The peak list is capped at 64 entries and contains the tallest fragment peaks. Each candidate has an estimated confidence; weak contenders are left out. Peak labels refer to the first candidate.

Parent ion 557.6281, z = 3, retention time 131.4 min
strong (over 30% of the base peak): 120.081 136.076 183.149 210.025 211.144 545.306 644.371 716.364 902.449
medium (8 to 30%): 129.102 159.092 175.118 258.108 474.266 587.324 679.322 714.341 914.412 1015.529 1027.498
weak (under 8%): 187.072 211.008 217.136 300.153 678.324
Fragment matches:
y1 +R 175.118
y4 +VAE 474.266
y5 +A 545.306
y6 +V 644.371
b8 914.412
b9 +L 1027.498
internal VAE 300.153
Top candidate: KLDNDEQALVAVAER
Probability correct: 90%
Modifications: none
Chemical formula: C70H119N21O26
Theoretical neutral mass: 1669.8635 Da
Precursor mass error: -0.6 ppm
Cleavages seen: 5 of 14
Species: Pseudomonas putida
Order not fixed by the main ion series: K1-A8, V12-E14

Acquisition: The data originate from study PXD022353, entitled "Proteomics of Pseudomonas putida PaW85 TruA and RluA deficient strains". The analysed material came from Pseudomonas putida KT2440. Conditions of this sample: strain: PaW85 (KT2440 isogenic); material: whole cells; genotype: truA deletion; medium: M9 glucose + casamino acids; time: mid-log phase. The enzyme used for digestion was trypsin. MS/MS acquired on LTQ Orbitrap XL.